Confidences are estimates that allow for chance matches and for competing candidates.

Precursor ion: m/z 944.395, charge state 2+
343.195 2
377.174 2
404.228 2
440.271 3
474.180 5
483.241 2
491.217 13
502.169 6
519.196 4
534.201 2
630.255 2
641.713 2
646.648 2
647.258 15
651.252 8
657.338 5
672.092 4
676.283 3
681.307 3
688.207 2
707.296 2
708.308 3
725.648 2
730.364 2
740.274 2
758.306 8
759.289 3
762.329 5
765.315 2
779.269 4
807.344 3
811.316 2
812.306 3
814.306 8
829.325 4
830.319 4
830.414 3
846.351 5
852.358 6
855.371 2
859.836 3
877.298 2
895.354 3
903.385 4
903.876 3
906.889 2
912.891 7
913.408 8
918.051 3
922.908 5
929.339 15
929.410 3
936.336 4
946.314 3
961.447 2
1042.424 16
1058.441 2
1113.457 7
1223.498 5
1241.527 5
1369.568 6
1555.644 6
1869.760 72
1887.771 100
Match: QM[+15.9949]GWQQALDYC[+57.0215]NSDR (confidence 99%)
PTMs: oxidation on M2 and carbamidomethylation on C11 | Explained intensity: 53% | Source protein: Snaclec 1 (LOC106578890, A0A1S3NEN6) | Position in protein: 51-65 | Neutral mass: 1886.775 Da
Peak assignments: [(1887.77, "precursor"), (1042.42, "y8"), (929.34, "y7"), (647.26, "b5"), (491.22, "y4"), (814.31, "y6"), (651.25, "y5"), (758.31, "b6-NH3"), (1113.46, "y9"), (502.17, "b4-NH3"), (1369.57, "y11"), (1555.64, "y12"), (846.35, "b7"), (1241.53, "y10"), (1223.50, "y10-H2O"), (829.33, "b7-NH3"), (519.20, "b4"), (676.28, "y11-H2O^2+"), (377.17, "y3")]

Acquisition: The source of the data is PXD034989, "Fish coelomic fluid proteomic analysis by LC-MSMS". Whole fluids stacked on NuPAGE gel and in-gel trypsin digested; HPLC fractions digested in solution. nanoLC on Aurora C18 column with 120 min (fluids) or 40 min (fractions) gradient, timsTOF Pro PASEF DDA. Proteins were digested with trypsin. Measured on timsTOF Pro.